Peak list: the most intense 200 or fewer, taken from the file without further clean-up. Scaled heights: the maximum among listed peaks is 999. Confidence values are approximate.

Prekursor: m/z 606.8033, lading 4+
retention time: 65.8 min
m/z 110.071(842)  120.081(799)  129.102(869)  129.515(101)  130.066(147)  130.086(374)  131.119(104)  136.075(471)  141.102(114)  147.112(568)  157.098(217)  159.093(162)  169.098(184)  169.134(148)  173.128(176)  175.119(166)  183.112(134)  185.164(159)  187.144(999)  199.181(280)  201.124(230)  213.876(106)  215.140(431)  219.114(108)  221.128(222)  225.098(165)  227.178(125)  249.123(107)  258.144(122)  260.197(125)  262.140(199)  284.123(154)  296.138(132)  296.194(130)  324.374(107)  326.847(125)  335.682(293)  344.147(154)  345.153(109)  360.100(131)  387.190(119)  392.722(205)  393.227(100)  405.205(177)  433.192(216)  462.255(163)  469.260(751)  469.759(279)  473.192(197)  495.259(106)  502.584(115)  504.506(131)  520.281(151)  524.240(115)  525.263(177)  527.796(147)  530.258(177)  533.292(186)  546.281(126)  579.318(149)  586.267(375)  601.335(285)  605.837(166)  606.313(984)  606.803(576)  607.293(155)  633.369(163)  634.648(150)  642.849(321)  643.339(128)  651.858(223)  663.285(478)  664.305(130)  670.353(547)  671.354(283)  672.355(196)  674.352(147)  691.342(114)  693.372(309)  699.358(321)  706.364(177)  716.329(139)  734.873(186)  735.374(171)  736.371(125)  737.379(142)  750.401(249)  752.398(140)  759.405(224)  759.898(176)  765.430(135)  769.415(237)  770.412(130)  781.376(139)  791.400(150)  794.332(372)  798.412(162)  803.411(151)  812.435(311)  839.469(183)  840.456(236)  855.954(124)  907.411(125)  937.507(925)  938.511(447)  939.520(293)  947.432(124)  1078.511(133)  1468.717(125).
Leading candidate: KLLEDRVAEFTTNLMEEEEK
Confidence: 0.90
Precursor mass error: -2.0 ppm; Matched intensity: 25%; Bond coverage: 7 of 19; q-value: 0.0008; Taxon: Mus musculus; Order taken from the database: K1-E9, T12-N13
Peak identities:
m/z 147.11: y1
m/z 663.29: y5
m/z 794.33: y6
m/z 907.41: y7
m/z 527.80: b9(2+)
m/z 601.34: b10(2+)
m/z 651.86: b11(2+)
m/z 759.41: b13(2+)
m/z 129.10: y1-18
m/z 130.09: y1-17
m/z 258.14: y2-18
m/z 130.07: y2-17(2+)
m/z 387.19: y3-18
m/z 169.13: b3-18(2+)
m/z 642.85: b11-18(2+)
m/z 643.34: b11-17(2+)
m/z 693.37: b12-18(2+)
m/z 750.40: b13-18(2+)
m/z 606.80: precursor(4+)
m/z 120.08: Imm-F

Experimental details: The study's record names Homo sapiens and Mus musculus. Experimental condition: strain: C57BL/6; material: cerebellum; genotype: Sacs knockout; extract: whole tissue lysate (8 M urea); method: Orbitrap Exploris 480. The protein sample was treated with trypsin for digestion. Fragmentation used: HCD.